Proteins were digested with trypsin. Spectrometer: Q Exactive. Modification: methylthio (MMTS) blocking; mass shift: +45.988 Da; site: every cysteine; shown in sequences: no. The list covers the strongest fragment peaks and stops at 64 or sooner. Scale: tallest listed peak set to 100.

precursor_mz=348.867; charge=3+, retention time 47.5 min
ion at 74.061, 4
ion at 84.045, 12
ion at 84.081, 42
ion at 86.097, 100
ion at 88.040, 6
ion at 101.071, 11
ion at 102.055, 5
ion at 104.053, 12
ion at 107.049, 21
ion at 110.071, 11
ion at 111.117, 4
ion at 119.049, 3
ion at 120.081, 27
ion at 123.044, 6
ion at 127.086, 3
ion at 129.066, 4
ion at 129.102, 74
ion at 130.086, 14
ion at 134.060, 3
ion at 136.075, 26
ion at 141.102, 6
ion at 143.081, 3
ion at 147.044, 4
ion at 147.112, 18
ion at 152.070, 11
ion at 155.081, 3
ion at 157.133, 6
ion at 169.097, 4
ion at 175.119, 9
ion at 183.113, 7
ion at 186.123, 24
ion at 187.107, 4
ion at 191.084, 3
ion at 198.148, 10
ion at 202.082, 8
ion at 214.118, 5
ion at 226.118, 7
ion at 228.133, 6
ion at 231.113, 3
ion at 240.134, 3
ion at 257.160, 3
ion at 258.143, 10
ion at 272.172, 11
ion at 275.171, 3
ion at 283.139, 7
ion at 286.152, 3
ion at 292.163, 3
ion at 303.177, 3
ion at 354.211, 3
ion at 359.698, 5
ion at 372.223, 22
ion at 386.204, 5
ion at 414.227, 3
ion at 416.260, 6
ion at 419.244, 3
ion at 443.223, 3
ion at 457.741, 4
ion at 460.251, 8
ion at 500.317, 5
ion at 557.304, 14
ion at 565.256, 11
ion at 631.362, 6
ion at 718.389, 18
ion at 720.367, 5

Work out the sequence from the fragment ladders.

The precursor m/z of 348.867 at charge 3+ translates to a neutral mass of 1043.579 Da.

y series, reading in from the C-terminus, initial value water plus a proton (19.018):
y1 147.112: +128.094 = K
y2 275.171: +128.059 = Q
y3 372.223: +97.052 = P
y4 500.317: +128.094 = K
y5 631.362: +131.045 = M
y6 718.389: +87.027 = S
How far from the last y ion to MH+? 326.20 = residues left unassigned

Partial sequence: [gap 326.20]SMKPQK.

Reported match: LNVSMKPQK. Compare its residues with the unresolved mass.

Gap 326.20 -> LNV (326.195)
Whole peptide: calculated 1043.580 Da, measured 1043.579.

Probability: 0.99
Matched peaks: y1^2+ 74.061, imm(Q-17) 84.045, imm(K-17) 84.081, imm(L/I) 86.097, imm(Q) 101.071, imm(M) 104.053, y1-18 129.102, y1-17 130.086, y1 147.112, b2 228.133, y6^3+ 240.134, y2-18 257.160, y2-17 258.143, y2 275.171, y3-18 354.211, y6^2+ 359.698, y3 372.223, y8-17^2+ 457.741, y4 500.317, y5 631.362, y6 718.389